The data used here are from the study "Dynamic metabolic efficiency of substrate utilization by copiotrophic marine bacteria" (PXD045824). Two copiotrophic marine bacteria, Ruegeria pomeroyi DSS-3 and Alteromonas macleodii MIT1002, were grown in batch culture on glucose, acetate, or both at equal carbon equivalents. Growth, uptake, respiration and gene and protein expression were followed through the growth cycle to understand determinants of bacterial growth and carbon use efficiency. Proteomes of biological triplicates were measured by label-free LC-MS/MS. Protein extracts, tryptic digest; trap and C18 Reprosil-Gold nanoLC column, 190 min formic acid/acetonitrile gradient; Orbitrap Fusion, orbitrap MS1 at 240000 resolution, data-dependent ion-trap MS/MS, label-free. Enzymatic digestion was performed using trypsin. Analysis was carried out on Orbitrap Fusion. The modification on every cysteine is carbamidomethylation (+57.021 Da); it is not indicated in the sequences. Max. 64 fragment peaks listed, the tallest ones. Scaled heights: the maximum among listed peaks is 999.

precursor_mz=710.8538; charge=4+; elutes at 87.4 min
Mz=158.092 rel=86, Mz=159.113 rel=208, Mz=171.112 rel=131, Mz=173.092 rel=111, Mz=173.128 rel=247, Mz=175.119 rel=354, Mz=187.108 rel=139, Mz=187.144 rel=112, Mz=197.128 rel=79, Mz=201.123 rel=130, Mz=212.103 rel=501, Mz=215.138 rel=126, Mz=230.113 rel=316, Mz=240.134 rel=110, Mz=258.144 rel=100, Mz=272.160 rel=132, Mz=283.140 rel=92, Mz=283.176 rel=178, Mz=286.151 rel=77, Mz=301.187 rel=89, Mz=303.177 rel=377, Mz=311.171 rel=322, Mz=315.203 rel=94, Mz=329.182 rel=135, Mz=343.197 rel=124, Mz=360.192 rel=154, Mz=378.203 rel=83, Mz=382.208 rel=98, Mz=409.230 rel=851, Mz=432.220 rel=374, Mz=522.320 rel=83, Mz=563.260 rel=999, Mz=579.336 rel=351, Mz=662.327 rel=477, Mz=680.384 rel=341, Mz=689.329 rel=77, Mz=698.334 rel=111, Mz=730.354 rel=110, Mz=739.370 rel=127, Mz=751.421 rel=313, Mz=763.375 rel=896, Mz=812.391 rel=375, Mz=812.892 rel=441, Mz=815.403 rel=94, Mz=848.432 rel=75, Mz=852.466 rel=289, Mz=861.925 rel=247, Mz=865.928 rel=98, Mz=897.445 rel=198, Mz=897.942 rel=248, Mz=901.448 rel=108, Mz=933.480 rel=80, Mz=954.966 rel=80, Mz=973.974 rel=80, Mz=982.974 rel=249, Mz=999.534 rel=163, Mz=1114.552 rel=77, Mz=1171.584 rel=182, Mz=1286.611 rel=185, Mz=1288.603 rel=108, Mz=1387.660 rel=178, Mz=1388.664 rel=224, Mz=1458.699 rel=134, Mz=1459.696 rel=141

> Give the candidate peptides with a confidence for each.
1. ITYIEHNGTQHTVEVANGLTVMEGAR	0.99

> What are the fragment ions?
158.092 y1-NH3
171.112 internal VA
173.128 internal TV-CO
175.119 y1
187.144 a2
197.128 b2-H2O
201.123 internal TV
215.138 b2
272.160 internal GLT
286.151 y3-NH3
303.177 y3
360.192 b3-H2O
378.203 b3
432.220 y4
563.260 y5
662.327 y6
689.329 b12-H2O²⁺
698.334 b12²⁺
739.370 b6-H2O
763.375 y7
812.391 b14²⁺
812.892 b14²⁺ isotope
861.925 b15²⁺
897.445 b16²⁺
897.942 y17-NH3²⁺
933.480 y9
973.974 b18-H2O²⁺
982.974 b18²⁺
Probably co-isolated: AASVATGLATDGDFTATGLPHR, 3+, precursor 710.36. Ions: b3 230.113, b4 329.182, y3 409.230, y5 579.336, y6 680.384, y7 751.421, y8 852.466, y9 999.534, y11 1171.584, y12 1286.611, y13 1387.660, y14 1458.699